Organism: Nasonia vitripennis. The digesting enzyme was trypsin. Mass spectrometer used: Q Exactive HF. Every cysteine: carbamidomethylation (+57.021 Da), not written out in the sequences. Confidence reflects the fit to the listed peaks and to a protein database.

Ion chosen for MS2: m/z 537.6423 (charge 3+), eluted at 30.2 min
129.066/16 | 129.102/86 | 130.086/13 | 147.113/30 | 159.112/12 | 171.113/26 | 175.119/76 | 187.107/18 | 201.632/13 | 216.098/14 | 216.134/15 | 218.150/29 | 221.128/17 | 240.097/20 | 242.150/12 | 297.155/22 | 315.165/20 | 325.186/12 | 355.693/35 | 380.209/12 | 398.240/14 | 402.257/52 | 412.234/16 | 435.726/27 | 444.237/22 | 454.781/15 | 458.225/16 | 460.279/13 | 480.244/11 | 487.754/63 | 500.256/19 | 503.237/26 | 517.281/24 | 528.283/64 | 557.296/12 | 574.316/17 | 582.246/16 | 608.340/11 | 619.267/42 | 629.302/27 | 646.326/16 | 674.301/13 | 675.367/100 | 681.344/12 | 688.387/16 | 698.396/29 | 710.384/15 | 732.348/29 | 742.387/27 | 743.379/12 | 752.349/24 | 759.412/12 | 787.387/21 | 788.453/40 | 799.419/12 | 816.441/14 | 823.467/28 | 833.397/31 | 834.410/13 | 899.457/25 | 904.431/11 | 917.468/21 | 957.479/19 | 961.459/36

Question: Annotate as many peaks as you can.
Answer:
129.10,y1-H2O+
130.09,y1-NH3+
147.11,y1+
159.11,y3++
216.13,b2+
218.15,y2+
355.69,b7++
412.23,b8++
458.23,internal TQEV
480.24,internal PGPDI
557.30,y5-NH3+
574.32,y5+
675.37,y6+
688.39,b13-H2O++
698.40,y13++
710.38,b7+
788.45,y7+
823.47,b8+

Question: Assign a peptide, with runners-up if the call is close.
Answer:
1) SKKPGPDIITQEVAK: confident

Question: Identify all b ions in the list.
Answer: b2, b7 and b8.

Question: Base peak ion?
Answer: mz=675.367; ion=y6+; description=the last 6 residues (TQEVAK), charge 1+